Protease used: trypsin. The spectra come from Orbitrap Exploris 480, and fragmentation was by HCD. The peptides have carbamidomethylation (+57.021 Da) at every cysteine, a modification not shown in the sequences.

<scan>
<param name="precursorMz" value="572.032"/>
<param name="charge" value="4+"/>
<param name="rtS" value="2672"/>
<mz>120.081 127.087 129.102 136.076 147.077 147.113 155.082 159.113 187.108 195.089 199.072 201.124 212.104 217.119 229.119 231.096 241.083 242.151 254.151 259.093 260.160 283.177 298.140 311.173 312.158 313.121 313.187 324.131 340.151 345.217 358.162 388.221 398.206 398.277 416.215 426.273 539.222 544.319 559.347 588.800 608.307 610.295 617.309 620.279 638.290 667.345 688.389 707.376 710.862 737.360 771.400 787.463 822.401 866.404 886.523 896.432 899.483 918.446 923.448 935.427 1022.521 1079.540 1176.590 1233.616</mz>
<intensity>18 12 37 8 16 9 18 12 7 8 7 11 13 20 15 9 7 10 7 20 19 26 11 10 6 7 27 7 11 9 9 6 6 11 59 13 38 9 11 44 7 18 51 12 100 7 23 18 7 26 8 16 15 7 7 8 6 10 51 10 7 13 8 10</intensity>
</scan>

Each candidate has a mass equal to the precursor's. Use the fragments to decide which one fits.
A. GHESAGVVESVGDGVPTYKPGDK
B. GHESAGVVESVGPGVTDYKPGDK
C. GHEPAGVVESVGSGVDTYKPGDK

Answer B: GHESAGVVESVGPGVTDYKPGDK.

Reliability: almost certain
Fragment annotation:
mz,ion
638.290,b7
416.215,y4
923.448,y8
617.309,y12(2+)
588.800,y11(2+)
539.222,b6
129.102,y1-H2O
283.177,KPG internal
737.360,b8
610.295,a7
155.082,GP internal
707.376,y6
229.119,VE internal
822.401,y7
212.104,GPG internal
1079.540,y10
159.113,SV-CO internal
127.087,GP-CO internal
620.279,b7-H2O
201.124,VT internal
935.427,b10-H2O
311.173,VGPG internal
1233.616,y12
147.113,y1
1176.590,y11
136.076,imm(Y)
195.089,b2
866.404,b9
1022.521,y9
254.151,VGP internal
608.307,y12-H2O(2+)
324.131,b3
187.108,SV internal
398.206,y4-H2O